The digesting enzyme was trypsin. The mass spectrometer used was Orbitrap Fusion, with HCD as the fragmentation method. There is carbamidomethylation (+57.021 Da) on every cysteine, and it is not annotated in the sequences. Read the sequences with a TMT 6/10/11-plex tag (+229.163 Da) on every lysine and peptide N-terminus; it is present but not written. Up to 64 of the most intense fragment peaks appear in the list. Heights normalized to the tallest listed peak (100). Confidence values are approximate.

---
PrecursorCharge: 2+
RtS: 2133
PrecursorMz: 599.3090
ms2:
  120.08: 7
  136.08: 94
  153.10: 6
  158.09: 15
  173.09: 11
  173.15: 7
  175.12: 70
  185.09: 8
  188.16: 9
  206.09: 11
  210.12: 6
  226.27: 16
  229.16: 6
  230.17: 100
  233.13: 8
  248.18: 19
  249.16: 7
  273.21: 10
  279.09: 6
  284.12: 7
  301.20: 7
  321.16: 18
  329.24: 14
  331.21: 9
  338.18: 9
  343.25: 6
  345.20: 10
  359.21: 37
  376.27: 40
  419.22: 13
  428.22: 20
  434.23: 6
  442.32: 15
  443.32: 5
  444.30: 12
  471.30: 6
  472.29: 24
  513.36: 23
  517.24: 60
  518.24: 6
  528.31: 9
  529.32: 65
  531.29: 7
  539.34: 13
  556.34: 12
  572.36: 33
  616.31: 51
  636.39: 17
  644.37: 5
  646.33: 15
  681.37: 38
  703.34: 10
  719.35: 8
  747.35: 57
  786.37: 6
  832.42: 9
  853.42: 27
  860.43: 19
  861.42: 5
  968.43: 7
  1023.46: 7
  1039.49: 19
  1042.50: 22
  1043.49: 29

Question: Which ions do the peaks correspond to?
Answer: 136.08 [Imm-Y], 158.09 [y1-NH3], 175.12 [y1], 230.17 [whole tag], 321.16 [y2-NH3], 338.18 [y2], 345.20 [b1], 434.23 [y3-NH3], 517.24 [b3], 616.31 [b4], 681.37 [y5], 747.35 [b5], 853.42 [y7], 860.43 [b6]

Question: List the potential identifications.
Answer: DGDVMLYR
Probability correct: 99%

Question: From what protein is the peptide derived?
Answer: tRNA (34-2'-O)-methyltransferase regulator WDR6 (WDR6, Q9NNW5), residues 676 to 683.

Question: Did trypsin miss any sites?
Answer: No missed cleavages.

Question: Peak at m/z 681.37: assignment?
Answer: mz=681.37; ion=y5; description=the last 5 residues (VMLYR), charge 1+

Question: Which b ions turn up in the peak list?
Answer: b1, b3, b4, b5 and b6.